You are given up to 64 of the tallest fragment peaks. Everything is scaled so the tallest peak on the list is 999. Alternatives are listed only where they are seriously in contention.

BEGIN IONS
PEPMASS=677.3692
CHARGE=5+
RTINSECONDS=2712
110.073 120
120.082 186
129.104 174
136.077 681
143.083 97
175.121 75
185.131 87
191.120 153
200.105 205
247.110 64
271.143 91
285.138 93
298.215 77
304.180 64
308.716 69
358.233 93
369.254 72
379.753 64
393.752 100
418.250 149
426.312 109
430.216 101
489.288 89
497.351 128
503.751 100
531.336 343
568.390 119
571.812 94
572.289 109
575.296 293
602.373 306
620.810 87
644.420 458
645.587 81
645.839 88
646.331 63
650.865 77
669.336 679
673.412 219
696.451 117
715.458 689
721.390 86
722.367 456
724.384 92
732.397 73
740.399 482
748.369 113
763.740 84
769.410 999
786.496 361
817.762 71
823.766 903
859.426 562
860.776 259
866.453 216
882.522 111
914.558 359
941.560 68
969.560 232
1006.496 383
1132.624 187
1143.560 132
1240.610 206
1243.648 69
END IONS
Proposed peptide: AFKALIAAQYSGAQVRVLSAPPHFHFGQTNR [confident]
Modified residues: none; Elemental formula: C155H236N46O40; Mass error: +7.4 ppm; Backbone bonds with an ion: 18 of 30; Source protein: Elongation factor 1-gamma (EEF1G, P26641); Position in protein: 15-45; Organism: Homo sapiens; Neutral mass: 3381.810 Da; Residues the ladder does not order: A1-A4, A13-L18, S19-A20, G27-N30
Peak annotations: 769.410 (y21+++); 823.766 (y22+++); 715.458 (b7); 136.077 (Y immonium); 669.336 (y11++); 859.426 (y7); 740.399 (y20+++); 644.420 (b6); 722.367 (y6); 1006.496 (y8); 786.496 (b8); 914.558 (b9); 531.336 (b5); 575.296 (y5); 866.453 (y23+++); 1240.610 (y10); 200.105 (internal AQ); 120.082 (F immonium); 191.120 (a2); 418.250 (b4); 1143.560 (y9); 110.073 (H immonium); 748.369 (y13++); 426.312 (internal KALI); 430.216 (y7++); 393.752 (b8++); 503.751 (y8++); 143.083 (internal AA); 285.138 (internal HF); 358.233 (b7++); 271.143 (internal AAQ); 185.131 (internal AL); 620.810 (y10++); 721.390 (y19+++); 298.215 (internal ALI); 175.121 (y1); 369.254 (internal ALIA)

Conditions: Taxonomy: Homo sapiens. Cleaved with trypsin. The peptide ions were fragmented by HCD.